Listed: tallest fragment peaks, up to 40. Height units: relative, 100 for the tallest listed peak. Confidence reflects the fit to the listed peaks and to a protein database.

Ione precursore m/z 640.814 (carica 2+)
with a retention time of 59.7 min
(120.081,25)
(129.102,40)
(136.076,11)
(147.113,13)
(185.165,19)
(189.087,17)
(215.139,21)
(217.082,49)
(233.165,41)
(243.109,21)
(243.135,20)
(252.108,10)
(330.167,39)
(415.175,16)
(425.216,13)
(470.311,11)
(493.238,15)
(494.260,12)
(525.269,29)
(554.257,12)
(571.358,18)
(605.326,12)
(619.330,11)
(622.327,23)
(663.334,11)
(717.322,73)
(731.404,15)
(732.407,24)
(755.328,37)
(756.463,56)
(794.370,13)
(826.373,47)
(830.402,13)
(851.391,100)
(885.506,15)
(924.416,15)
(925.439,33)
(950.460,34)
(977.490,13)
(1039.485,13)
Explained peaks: {"y5": 493.238, "y7 +FD": 755.328, "y8 +A": 826.373, "y9 +V": 925.439, "b3 +GGQ": 243.109, "imm(F)": 120.081}
Likeliest peptide: GGQLVAFDSSSGR
Match confidence: highly likely
Modified residues: none
Elemental formula: C53H85N17O20
Calculated monoisotopic mass: 1279.6157 Da
Matched intensity: 18%
Bonds covered: 5 of 12
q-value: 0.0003
Source protein: Conserved protein (Rv0862c, O53874)
Taxon: Mycobacterium tuberculosis
Order not shown by the fragments: G1-Q3, F7-D8, S9-R13
Likely interfering peptide: TDLVGGDQAFEK (2+), giving y1 147.113, b2 217.082, b3 330.167, y4 494.260, y7 794.370, y8 851.391, y9 950.460

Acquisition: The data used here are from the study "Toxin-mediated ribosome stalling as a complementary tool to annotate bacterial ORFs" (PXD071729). The sample derives from Mycobacterium tuberculosis H37Rv. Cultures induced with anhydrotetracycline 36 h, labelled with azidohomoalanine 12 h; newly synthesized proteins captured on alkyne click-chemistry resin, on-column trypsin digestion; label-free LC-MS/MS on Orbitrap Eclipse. Proteins were subjected to digestion with trypsin. MS/MS acquired on Orbitrap Eclipse.